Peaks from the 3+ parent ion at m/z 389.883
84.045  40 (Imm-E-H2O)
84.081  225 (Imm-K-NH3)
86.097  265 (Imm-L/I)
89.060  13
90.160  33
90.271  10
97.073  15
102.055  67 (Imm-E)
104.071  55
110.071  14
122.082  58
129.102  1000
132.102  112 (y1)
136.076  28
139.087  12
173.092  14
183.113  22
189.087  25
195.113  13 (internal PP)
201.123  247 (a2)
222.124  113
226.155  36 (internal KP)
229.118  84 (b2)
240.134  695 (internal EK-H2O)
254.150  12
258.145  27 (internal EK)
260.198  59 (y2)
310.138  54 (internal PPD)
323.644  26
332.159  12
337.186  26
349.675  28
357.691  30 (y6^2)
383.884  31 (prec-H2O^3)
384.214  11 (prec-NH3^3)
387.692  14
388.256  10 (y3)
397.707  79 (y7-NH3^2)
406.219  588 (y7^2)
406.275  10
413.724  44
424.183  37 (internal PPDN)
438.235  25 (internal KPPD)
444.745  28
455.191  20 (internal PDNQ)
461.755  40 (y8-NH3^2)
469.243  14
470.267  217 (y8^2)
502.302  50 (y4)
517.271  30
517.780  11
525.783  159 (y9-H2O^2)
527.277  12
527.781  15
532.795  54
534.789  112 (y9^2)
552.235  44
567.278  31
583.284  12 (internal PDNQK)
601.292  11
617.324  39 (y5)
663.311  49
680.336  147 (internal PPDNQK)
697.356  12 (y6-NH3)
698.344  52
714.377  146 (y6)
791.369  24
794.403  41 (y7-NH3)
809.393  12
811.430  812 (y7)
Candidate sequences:
  VEKPPDNQKL	0.99
Modifications: none | Chemical formula: C51H86N14O17 | Matched intensity: 70% | Backbone bonds with an ion: 9 of 9 | Source protein: THO complex subunit 2 (THOC2, Q8NI27) | Neutral mass: 1166.627 Da | Residues whose order the peaks leave open: none

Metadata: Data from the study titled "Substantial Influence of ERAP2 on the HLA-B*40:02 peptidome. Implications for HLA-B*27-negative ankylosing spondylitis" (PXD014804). Sample from Homo sapiens. Sample conditions: strain: HMy2.C1R transfected with HLA-B*40:02; material: B lymphoblastoid cells; extract: HLA class I-bound peptides (W6/32 immunoaffinity, acid elution). The peptides were analyzed without enzymatic digestion. Run on Q Exactive, fragmented with HCD.